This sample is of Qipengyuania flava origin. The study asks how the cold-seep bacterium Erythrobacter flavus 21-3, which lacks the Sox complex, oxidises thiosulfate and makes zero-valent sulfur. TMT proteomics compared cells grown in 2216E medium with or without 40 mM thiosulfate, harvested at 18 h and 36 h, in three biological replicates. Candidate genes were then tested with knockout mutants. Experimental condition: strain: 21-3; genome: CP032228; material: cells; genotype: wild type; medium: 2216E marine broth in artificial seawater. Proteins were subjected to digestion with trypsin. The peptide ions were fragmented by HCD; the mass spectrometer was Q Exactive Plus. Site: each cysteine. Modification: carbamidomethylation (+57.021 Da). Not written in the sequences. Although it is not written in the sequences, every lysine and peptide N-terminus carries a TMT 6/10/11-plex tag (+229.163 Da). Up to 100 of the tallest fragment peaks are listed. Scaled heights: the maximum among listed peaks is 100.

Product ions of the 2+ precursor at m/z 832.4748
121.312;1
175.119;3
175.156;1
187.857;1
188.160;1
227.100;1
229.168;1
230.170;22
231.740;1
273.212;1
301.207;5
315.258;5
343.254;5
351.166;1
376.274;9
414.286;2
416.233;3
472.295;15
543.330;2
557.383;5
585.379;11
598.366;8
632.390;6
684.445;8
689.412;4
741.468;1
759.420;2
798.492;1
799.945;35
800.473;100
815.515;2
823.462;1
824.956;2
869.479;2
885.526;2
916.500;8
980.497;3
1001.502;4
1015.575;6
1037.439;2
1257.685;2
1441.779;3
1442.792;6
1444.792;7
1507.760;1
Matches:
1) IEIVGGSM[+15.9949]GAQK [0.99]
Chemical formula: C66[13C]8H128N16[15N]2O22S | Calculated mass: 1662.9380 Da | Intensity explained: 66% | Backbone bonds with an ion: 9 of 11 | Observed mass: 1662.935 Da | Stretches of unproven order: G9-Q11
Ion assignments:
230.170: whole tag
315.258: a1
343.254: b1
376.274: y1
472.295: b2
557.383: a3
585.379: b3
632.390: y4
684.445: b4
741.468: b5
798.492: b6
800.473: precursor-CH4SO++
823.462: precursor-H2O++
885.526: b7
916.500: y8-CH4SO
980.497: y8
1015.575: y9-CH4SO